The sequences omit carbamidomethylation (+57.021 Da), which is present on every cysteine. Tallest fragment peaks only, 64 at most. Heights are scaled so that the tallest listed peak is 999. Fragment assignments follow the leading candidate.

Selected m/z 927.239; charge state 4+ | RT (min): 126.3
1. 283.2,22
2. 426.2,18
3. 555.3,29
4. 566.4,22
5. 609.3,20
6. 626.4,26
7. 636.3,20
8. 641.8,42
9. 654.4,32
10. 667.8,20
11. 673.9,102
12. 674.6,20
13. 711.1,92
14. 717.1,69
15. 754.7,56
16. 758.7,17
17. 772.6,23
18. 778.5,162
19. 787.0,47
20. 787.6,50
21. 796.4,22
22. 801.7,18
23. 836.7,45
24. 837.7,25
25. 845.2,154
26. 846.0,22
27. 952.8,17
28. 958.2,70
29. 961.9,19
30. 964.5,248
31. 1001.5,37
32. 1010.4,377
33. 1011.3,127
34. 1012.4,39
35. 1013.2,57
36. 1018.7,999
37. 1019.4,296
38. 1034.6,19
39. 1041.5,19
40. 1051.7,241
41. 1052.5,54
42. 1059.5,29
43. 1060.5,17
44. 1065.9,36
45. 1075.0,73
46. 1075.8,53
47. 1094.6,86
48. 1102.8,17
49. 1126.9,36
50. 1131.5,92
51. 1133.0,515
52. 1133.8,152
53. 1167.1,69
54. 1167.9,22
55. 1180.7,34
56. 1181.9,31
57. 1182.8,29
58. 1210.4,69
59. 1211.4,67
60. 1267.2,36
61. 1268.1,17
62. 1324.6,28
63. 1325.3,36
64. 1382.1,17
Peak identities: [(1180.7, "y11"), (787.0, "y15++"), (836.7, "y16++"), (1010.4, "y19++"), (673.9, "y19+++"), (1131.5, "y21++"), (778.5, "y22+++"), (1210.4, "y23++"), (845.2, "y24+++"), (1324.6, "y25++"), (1051.7, "y29+++"), (1094.6, "y30+++"), (1133.0, "y31+++"), (426.2, "b3"), (555.3, "b4"), (654.4, "b5"), (1059.5, "b8"), (636.3, "b5-H2O"), (283.2, "a2"), (711.1, "y20-H2O+++ or y20-NH3+++"), (1060.5, "b8 13C"), (1181.9, "y11 13C")]
Candidate peptides:
- YFDEVYEIDLSALEPHLVGPHTPDLARPISALK | firm, 99%
PTMs: none | Chemical formula: C171H261N41O51 | Monoisotopic mass: 3704.9090 Da | Explained intensity: 42% | Cleavages seen: 13 of 32 | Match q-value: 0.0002 | Precursor neutral mass: 3704.927 Da | Stretches of unproven order: Y1-F2, Y6-I8, L13-E14, P15-L17, G19-T22, P23-K33

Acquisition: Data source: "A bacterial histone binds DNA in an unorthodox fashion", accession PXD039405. The study tests whether the histone-fold protein Bd0055 is an abundant chromatin component in the predatory bacterium Bdellovibrio bacteriovorus. Label-free proteomics was done on whole cell extracts of attack-phase cells and on sucrose-gradient fractions (soluble top fraction versus nucleoid fraction) to measure protein abundance and nucleoid enrichment. This deposit holds whole cell extract runs and top-fraction runs, each in duplicate. Conditions of this sample: organism: Bdellovibrio bacteriovorus; material: cells; extract: sucrose gradient top fraction (soluble cytosolic proteins); method: LTQ Orbitrap Velos, CID, 120 min stepped gradient. The protease here was trypsin. Fragmentation | CID. Fragments were measured at unit resolution, so match them within 0.5 m/z.